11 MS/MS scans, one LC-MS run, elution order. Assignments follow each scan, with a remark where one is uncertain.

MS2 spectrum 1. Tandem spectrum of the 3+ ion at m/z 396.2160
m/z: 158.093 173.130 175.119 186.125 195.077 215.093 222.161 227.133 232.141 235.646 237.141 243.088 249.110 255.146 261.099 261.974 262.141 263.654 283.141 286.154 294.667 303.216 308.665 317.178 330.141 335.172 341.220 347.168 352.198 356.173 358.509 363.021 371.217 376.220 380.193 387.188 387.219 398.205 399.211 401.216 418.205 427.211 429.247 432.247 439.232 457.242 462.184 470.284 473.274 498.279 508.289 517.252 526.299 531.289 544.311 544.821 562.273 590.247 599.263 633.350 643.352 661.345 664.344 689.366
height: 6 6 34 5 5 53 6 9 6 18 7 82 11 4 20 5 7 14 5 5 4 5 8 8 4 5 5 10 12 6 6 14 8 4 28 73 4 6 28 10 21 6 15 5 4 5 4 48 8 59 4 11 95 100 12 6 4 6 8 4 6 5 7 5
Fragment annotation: no assignments
Top candidate: unknown

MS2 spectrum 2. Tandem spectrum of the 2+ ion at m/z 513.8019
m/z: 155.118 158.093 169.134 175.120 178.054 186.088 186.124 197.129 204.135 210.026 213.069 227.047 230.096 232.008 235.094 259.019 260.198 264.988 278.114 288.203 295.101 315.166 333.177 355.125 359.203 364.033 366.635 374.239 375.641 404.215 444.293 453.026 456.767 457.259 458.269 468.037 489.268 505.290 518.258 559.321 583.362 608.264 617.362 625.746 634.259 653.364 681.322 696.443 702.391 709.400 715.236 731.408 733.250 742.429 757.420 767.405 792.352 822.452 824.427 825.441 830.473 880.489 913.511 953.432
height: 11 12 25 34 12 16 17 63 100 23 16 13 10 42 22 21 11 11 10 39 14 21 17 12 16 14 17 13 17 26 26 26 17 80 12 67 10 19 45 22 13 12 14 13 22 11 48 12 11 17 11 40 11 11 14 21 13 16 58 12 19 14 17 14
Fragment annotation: no assignments
Top candidate: unknown

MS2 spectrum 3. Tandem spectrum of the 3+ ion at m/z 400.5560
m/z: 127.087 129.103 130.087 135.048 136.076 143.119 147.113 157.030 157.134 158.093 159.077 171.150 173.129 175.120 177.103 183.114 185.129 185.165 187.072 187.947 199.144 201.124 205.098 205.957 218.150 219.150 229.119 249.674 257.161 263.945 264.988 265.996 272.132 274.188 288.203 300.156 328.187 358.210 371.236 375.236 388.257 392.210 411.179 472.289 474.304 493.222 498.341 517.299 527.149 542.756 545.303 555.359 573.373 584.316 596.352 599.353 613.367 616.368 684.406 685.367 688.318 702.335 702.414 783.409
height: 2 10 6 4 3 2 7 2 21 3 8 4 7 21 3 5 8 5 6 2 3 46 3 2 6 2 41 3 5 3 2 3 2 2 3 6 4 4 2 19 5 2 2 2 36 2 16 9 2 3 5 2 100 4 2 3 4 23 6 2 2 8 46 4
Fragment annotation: no assignments
Top candidate: no peptide assigned

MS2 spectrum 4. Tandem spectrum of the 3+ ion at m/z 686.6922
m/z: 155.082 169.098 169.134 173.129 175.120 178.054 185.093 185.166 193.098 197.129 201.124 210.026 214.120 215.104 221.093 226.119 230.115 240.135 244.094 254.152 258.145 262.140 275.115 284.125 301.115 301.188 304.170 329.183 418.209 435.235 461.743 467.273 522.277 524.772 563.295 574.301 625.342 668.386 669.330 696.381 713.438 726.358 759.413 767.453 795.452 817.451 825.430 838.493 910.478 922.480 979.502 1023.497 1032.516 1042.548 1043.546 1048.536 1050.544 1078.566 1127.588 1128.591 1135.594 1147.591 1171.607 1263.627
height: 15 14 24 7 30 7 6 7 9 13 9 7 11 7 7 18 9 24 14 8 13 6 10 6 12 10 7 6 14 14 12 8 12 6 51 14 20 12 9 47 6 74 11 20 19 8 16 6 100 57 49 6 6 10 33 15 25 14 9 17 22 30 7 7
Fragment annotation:
175.120  y_1 +R
435.235  y_3 +PY
563.295  y_5 +GA
726.358  y_6 +Y
825.430  y_7 +V
922.480  y_8 +P
461.743  y_8^2
979.502  y_9 +G
1050.544  y_10 +A
1147.591  y_11 +P
574.301  y_11^2
467.273  b_4
625.342  b_6 +TG
696.381  b_7 +A
795.452  b_8 +V
910.478  b_9 +D
1078.566  b_11 +PA
1135.594  b_12 +G
418.209  y_3-NH3
304.170  b_6-H2O^2
668.386  a_7
767.453  a_8
155.082  int(GP)
169.098  int(PA)
169.134  int(PV-CO)
173.129  int(VT-CO)
193.098  int(YG-CO)
197.129  int(PV)
201.124  int(VT)
215.104  int(VD)
221.093  int(YG)
226.119  int(PAG)
230.115  int(TGA)
240.135  int(VTG-H2O)
254.152  int(GPV)
258.145  int(VTG)
284.125  int(DPA)
329.183  int(VTGA)
Top candidate: RNPVTGAVDPAGPVYGAPYR as its M+1 isotope (high, 99%)
Organism: Chlamydomonas reinhardtii

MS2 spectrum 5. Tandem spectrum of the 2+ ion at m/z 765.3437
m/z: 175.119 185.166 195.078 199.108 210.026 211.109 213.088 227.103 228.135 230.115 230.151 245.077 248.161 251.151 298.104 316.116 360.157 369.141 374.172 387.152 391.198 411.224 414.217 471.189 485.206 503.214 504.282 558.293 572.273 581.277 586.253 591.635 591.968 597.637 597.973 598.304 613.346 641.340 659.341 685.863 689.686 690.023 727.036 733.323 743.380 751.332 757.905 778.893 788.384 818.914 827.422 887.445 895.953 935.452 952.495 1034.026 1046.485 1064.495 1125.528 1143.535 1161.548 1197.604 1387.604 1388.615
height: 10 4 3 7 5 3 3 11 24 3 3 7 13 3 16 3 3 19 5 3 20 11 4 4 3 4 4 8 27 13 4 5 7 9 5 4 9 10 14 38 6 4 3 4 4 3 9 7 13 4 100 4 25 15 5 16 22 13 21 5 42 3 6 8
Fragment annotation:
248.161  y_2 +TK
411.224  y_3 +Y
558.293  y_4 +F
659.341  y_5 +T
788.384  y_6 +E
935.452  y_7 +F
1064.495  y_8 +E
1161.548  y_9 +P
581.277  y_9^2
1387.604  y_11 +E(-18.01)D
369.141  b_4
230.151  y_2-H2O
1046.485  y_8-H2O
1143.535  y_9-H2O
572.273  y_9-H2O^2
298.104  int(AE(-18.01)D)
374.172  int(PEF)
503.214  int(PEFE)
751.332  int(PEFETF)
1388.615  y_11+i
Top candidate: AAE(-18.01)DPEFETFYTK (low, 55%); AAED(-18.01)PEFETFYTK (very low, 35%)
The fragments leave the site open.
Organism: Chlamydomonas reinhardtii

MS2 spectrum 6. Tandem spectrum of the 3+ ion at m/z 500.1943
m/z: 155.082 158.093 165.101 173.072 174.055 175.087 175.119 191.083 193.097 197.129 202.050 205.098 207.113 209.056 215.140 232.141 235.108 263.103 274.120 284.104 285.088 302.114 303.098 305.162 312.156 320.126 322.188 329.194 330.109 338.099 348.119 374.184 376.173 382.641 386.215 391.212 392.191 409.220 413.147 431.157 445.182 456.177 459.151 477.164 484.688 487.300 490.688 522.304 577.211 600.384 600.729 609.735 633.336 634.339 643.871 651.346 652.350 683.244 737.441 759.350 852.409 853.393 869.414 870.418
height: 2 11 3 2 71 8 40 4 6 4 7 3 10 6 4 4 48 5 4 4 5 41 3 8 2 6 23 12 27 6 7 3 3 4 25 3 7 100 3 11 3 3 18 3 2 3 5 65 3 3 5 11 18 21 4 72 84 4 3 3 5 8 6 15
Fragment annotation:
175.119  y_1 +R
232.141  y_2 +G
329.194  y_3 +P
165.101  y_3^2
386.215  y_4 +G
263.103  b_2 +DF
320.126  b_3 +G
158.093  y_1-NH3
382.641  y_7-H2O^2
456.177  y_8-H2O^2
609.735  y_11-H2O^2
302.114  b_3-H2O
235.108  a_2
Top candidate: DFGYSFPC(+57.02)DGPGR and an aluminium ion in place of three protons (+23.958 Da), position not fixed by the fragments (fairly high, 90%)
Organism: Chlamydomonas reinhardtii

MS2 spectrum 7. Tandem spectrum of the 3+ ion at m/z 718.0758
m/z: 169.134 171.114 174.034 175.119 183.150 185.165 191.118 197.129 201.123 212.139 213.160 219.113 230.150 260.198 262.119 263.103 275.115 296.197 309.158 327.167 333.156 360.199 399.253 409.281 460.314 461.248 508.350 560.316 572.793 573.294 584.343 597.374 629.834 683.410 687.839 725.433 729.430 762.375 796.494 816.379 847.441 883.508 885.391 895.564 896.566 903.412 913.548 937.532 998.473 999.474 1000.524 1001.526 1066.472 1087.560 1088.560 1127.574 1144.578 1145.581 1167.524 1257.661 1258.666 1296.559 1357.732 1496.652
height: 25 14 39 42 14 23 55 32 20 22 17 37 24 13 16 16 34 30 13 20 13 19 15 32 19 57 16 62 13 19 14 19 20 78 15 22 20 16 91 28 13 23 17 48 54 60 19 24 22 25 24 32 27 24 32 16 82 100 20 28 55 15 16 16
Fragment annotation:
260.198  y_2 +IK
460.314  y_4 +SL
597.374  y_5 +H
725.433  y_7 +GA
1000.524  y_9 +GW(+31.99)
1087.560  y_10 +S
1144.578  y_11 +G
572.793  y_11^2
1257.661  y_12 +L
584.343  b_6
683.410  b_7 +V
796.494  b_8 +L
895.564  b_9 +V
296.197  int(PVV)
409.281  int(PVVL)
508.350  int(PVVLV)
896.566  b_9+i
1088.560  y_10+i
1145.581  y_11+i
Top candidate: ASTKPVVLVLGSGW(+31.99)GAHSLIK (fairly high, 90%)
Error: +0.2 ppm; Organism: Chlamydomonas reinhardtii

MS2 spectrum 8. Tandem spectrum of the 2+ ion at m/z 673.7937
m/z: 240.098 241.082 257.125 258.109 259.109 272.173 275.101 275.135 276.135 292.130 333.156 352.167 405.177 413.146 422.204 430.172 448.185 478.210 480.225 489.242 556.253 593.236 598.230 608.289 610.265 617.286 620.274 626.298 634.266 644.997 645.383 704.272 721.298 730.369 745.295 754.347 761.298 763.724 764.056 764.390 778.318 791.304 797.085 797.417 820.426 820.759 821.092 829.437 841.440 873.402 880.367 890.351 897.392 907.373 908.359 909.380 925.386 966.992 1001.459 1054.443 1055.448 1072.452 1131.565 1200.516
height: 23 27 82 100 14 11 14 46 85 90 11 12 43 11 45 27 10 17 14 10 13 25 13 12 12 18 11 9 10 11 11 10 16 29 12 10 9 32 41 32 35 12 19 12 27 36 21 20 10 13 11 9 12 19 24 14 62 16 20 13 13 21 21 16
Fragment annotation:
275.135  y_2 +QQ
422.204  y_3 +F
626.298  y_5 +GF
754.347  y_6 +Q
1055.448  y_8 +WD
292.130  b_2 +YQ
478.210  b_3 +W
593.236  b_4 +D
721.298  b_5 +Q
778.318  b_6 +G
925.386  b_7 +F
1072.452  b_8 +F
1200.516  b_9 +Q
257.125  y_2-H2O
258.109  y_2-NH3
405.177  y_3-NH3
275.101  b_2-NH3
704.272  b_5-NH3
761.298  b_6-NH3
907.373  b_7-H2O
908.359  b_7-NH3
1054.443  b_8-H2O
897.392  a_7
276.135  int(FQ)
333.156  int(QGF)
352.167  int(GFF)
430.172  int(QWD)
448.185  int(DQGF)
480.225  int(QGFF)
Top candidate: YQWDQGFFQQ (high, 99%)
Error: +0.1 ppm; Organism: Chlamydomonas reinhardtii

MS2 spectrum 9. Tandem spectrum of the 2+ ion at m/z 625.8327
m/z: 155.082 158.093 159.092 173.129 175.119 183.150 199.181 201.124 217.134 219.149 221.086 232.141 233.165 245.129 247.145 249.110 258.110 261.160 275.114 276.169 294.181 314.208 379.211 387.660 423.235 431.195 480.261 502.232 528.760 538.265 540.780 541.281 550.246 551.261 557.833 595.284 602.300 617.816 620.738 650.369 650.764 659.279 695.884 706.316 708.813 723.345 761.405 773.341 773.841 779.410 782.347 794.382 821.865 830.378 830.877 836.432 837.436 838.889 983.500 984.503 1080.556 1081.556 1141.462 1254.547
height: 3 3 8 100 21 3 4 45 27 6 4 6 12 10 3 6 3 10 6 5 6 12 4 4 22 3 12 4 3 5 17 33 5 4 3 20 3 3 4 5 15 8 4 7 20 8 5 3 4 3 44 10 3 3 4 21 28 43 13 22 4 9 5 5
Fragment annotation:
294.181  y_2 +FK
480.261  y_3 +W
650.369  y_5 +AV
779.410  y_6 +E
836.432  y_7 +G
983.500  y_8 +F
1080.556  y_9 +P
540.780  y_9^2
276.169  y_2-H2O
761.405  y_6-H2O
159.092  W immonium
Top candidate: GIPFGEAVWFK (fairly high, 90%)
Error: +1.0 ppm

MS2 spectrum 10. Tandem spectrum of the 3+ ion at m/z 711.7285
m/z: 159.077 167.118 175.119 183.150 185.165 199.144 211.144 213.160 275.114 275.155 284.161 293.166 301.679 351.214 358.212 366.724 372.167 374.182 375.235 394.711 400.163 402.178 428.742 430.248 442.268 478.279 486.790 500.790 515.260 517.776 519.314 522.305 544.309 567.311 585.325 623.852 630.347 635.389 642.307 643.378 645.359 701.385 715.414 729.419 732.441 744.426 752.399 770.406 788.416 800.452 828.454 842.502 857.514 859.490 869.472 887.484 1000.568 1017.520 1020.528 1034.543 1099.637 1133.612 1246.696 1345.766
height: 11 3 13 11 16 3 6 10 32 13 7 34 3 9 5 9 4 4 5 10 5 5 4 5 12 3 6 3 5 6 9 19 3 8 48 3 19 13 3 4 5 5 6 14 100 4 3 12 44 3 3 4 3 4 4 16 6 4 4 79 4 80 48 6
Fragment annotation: no assignments
Top candidate: unidentified

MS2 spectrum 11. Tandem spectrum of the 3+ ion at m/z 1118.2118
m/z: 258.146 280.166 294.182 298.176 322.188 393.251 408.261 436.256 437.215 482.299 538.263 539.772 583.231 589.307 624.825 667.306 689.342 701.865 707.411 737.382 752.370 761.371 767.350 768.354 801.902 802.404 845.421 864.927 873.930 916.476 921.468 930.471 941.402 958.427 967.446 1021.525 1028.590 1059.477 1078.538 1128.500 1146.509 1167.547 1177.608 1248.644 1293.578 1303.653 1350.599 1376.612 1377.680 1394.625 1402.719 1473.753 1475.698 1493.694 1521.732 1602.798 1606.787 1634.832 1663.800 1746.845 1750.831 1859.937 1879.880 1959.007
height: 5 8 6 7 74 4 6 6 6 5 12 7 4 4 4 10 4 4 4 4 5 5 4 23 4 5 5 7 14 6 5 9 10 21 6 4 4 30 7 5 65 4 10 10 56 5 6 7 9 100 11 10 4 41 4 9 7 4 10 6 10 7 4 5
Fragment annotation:
322.188  y_2 +FR
437.215  y_3 +D
538.263  y_4 +T
667.306  y_5 +E
768.354  y_6 +T
958.427  y_7 +W(+3.99)
1059.477  y_8 +T
1146.509  y_9 +S
1293.578  y_10 +F
1394.625  y_11 +T
1493.694  y_12 +V
1606.787  y_13 +L
1663.800  y_14 +G
1750.831  y_15 +S
1879.880  y_16 +E
436.256  b_5
707.411  b_8 +SLA
1028.590  b_11 +LAH
1303.653  b_13 +C(+57.02)D
1402.719  b_14 +V
701.865  b_14^2
1473.753  b_15 +A
737.382  b_15^2
1602.798  b_16 +E
801.902  b_16^2
845.421  b_17^2 +S
1746.845  b_18 +G
873.930  b_18^2
1859.937  b_19 +L
930.471  b_19^2
1959.007  b_20 +V
941.402  y_7-NH3
1128.500  y_9-H2O
1376.612  y_11-H2O
967.446  y_17-NH3^2
864.927  b_18-H2O^2
921.468  b_19-H2O^2
1021.525  b_21-H2O^2
408.261  a_5
258.146  int(SGL)
280.166  int(PLS-H2O)
298.176  int(PLS)
482.299  int(PLSLA)
802.404  b_16^2+i
Top candidate: GPAPLSLALAHC(+57.02)DVAESGLVTFSTW(+3.99)TETDFR (fairly high, 90%)
Error: +1.6 ppm; Organism: Chlamydomonas reinhardtii

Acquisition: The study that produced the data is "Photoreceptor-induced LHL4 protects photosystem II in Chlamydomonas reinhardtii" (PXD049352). Organism of origin: Chlamydomonas reinhardtii. The study examines how the LHC-like protein LHL4, induced by UV-B and blue light photoreceptor signalling in Chlamydomonas reinhardtii, protects photosystem II under light stress. Crosslinking mass spectrometry was applied to LHL4-containing blue native gel bands from thylakoids to map its interaction with monomeric photosystem II core complexes. Protease used: trypsin. Acquisition was done on Orbitrap Exploris 480.